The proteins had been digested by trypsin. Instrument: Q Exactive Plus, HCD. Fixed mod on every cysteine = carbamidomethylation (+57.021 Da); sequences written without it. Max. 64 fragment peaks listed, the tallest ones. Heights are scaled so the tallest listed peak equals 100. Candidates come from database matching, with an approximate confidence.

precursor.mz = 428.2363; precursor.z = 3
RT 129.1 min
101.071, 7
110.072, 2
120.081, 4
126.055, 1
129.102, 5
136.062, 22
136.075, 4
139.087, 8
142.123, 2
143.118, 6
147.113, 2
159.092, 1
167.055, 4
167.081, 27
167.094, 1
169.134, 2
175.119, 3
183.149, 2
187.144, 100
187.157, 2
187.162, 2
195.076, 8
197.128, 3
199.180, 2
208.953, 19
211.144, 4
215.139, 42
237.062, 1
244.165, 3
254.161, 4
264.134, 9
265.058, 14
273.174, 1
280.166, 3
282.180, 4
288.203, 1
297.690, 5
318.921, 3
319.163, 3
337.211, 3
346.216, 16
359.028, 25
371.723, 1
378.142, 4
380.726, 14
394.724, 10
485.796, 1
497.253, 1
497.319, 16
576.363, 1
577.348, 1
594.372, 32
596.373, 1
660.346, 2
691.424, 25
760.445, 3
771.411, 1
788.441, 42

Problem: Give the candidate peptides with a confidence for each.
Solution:
1. TLIPS(+79.97)PPPRPK [confident, 99%]

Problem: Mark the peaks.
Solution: y1-H2O 129.102, y1 147.113, internal-IP-CO 183.149, a2 187.144, b2-H2O 197.128, internal-IP 211.144, b2 215.139, internal-PS(+79.97)-CO 237.062, y2 244.165, internal-PR 254.161, internal-PS(+79.97) 265.058, y5++ 297.690, y8+++ 319.163, y6++ 346.216, internal-IPS(+79.97) 378.142, y7-H3PO4++ 380.726, y9-H3PO4++ 485.796, y4 497.319, y5-NH3 577.348, y5 594.372, y6 691.424, y7-H3PO4 760.445